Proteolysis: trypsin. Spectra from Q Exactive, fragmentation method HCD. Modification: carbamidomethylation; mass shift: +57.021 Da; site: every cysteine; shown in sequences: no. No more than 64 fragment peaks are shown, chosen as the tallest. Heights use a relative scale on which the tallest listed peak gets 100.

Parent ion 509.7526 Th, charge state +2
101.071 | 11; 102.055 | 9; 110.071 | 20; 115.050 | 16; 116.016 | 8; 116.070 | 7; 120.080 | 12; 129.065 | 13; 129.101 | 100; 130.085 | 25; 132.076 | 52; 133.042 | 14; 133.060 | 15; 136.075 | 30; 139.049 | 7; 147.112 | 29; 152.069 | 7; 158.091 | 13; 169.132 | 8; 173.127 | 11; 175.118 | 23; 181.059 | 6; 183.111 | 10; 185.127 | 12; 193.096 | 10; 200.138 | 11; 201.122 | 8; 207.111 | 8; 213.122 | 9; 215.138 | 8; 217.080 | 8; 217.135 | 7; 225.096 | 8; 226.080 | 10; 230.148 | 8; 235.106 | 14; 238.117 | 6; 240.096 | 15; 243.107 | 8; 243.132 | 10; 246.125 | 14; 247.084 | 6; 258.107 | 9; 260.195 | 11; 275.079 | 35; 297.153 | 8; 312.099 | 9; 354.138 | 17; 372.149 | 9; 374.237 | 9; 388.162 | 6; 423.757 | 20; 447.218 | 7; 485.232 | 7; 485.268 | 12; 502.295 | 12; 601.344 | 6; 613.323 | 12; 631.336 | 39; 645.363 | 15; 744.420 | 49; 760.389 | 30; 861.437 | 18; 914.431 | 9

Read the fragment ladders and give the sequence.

Precursor neutral mass is 1017.491 Da (m/z 509.7526, charge state 2+).

Take water plus a proton (19.018) as the start and read the y series from the C-terminus:
y1 147.112: +128.094 = K
y2 260.195: +113.083 = L/I
y3 374.237: +114.042 = N
y4 502.295: +128.058 = Q
y5 631.336: +129.041 = E
y6 744.420: +113.084 = L/I
Intact peptide (MH+) less the final y ion: 274.08 = a gap that may be C(+57.02) + N (this step gives no order)

We read the b series from the N-terminus, starting from a proton (1.007):
b2 275.079: +274.072 = a gap that may be C(+57.02) + N (this step gives no order)
b3 388.162: +113.083 = L/I

Combined: <274.072>LEQNLK. These steps give only the mass of each gap. L = Leu or Ile.

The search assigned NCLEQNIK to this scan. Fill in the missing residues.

The gap of 274.072 is NC(+57.02), calculated 274.074.
Its calculated mass is 1017.491 Da, and the precursor gives 1017.491.

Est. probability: 99%
Interpreted peaks:
101.071,immonium Q
102.055,immonium E
129.101,y1-18
130.085,y1-17
133.042,immonium C(cam)
147.112,y1
247.084,a2
260.195,y2
275.079,b2
354.138,internal-EQN-18
372.149,internal-EQN
374.237,y3
388.162,b3
485.232,internal-LEQN
485.268,y4-17
502.295,y4
613.323,y5-18
631.336,y5
744.420,y6